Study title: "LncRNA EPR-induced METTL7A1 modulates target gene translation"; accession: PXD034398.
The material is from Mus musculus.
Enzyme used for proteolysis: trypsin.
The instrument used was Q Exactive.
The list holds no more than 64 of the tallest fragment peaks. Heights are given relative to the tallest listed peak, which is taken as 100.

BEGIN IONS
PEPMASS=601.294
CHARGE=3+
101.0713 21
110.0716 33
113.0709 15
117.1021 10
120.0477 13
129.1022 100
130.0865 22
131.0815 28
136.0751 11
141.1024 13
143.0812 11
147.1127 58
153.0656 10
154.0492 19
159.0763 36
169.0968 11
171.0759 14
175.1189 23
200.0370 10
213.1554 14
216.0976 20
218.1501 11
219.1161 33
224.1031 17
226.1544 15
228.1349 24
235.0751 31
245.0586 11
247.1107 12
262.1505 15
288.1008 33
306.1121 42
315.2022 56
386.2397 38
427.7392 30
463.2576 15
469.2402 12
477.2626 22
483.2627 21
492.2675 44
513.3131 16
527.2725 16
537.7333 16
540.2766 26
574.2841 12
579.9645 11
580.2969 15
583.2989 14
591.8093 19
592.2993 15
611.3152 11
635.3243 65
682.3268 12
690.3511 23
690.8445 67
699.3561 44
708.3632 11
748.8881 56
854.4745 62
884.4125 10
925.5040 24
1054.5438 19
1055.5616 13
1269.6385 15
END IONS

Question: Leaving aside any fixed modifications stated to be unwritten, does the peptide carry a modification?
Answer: Yes. The peptide carries the following: oxidation on M3.

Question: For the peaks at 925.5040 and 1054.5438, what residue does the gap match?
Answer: The step is 129.0398; glutamate (E) has residue mass 129.0426 and matches it.

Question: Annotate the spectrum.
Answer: 147.1127 [y1], 218.1501 [y2], 315.2022 [y3], 386.2397 [y4], 854.4745 [y8], 427.7392 [y8^2+], 925.5040 [y9], 463.2576 [y9^2+], 1054.5438 [y10], 591.8093 [y11^2+], 1269.6385 [y12], 635.3243 [y12^2+], 699.3561 [y13^2+], 748.8881 [y14^2+], 159.0763 [b2], 306.1121 [b3], 129.1022 [y1-H2O], 130.0865 [y1-NH3], 611.3152 [y6-H2O], 583.2989 [y11-NH3^2+], 690.3511 [y13-H2O^2+], 690.8445 [y13-NH3^2+], 288.1008 [b3-H2O], 469.2402 [b5-CH4SO], 884.4125 [b9-CH4SO], 131.0815 [a2], 579.9645 [precursor-CH4SO^3+], 141.1024 [internal AP-CO], 169.0968 [internal AP], 216.0976 [internal QS], 219.1161 [internal M[Oxidation]V-CO], 226.1544 [internal PK], 228.1349 [internal VQ], 235.0751 [internal SM[Oxidation]], 247.1107 [internal M[Oxidation]V], 540.2766 [internal PKQDA], 101.0713 [imm(Q)], 580.2969 [precursor-CH4SO^3+ M+1]

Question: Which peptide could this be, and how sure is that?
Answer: ASM[Oxidation]VQSQEAPKQDAPAK
Match confidence: very strong

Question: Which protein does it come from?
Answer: Ribosome-binding protein 1 (Rrbp1, Q99PL5), residues 813 to 829.

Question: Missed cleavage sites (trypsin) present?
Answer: Missed cleavage count: 1; located after K11.

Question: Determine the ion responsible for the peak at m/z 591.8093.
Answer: Peak m/z 591.8093 -> y11^2+: the last 11 residues (QEAPKQDAPAK), charge 2+.